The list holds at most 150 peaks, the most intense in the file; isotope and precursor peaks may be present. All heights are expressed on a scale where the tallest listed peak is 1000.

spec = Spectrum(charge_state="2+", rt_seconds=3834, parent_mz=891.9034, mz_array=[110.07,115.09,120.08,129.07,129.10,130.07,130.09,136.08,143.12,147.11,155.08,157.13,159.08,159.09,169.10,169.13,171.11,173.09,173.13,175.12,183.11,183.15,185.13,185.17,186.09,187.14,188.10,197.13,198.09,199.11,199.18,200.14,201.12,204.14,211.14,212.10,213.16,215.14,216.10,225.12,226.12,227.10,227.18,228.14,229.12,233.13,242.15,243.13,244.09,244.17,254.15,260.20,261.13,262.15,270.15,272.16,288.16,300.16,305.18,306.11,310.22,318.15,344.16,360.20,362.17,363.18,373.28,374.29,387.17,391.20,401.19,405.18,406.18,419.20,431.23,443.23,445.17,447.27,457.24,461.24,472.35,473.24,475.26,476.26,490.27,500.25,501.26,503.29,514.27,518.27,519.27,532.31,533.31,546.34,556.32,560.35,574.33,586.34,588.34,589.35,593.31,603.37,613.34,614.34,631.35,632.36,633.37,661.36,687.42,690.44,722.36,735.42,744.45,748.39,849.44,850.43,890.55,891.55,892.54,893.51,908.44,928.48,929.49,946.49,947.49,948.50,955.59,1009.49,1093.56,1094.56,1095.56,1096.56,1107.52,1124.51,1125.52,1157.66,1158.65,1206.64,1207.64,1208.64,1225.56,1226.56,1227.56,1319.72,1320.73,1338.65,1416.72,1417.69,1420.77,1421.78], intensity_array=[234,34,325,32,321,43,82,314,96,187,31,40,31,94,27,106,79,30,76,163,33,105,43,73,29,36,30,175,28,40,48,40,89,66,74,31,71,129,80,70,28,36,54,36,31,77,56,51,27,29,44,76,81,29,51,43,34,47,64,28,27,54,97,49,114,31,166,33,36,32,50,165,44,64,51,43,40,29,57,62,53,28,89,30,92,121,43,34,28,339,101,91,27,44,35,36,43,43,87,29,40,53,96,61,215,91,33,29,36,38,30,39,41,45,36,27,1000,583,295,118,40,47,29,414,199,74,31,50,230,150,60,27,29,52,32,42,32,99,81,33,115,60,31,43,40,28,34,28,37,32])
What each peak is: y(1) +R 175.12, y(2) +S 262.15, y(5) +SMI 593.31, y(6) +E 722.36, y(7) +W 908.44, y(8) +T 1009.49, y(9) +D 1124.51, y(10) +T 1225.56, y(11) +I 1338.65, b(2) +NT 216.10, b(4) +ND 445.17, b(2)-H2O 198.09, a(2) 188.10, immonium W 159.09, y(9) 13C 1125.52, y(10) 13C 1226.56, y(10) 13C2 1227.56
Peptide: NTNDITDTWESMISR [90%]
PTMs: none | Molecular formula: C73H115N21O29S | Mass error: +1.8 ppm | Bonds covered: 10 of 14 | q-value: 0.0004

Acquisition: Enzyme used for proteolysis: trypsin. Precursors were fragmented using HCD.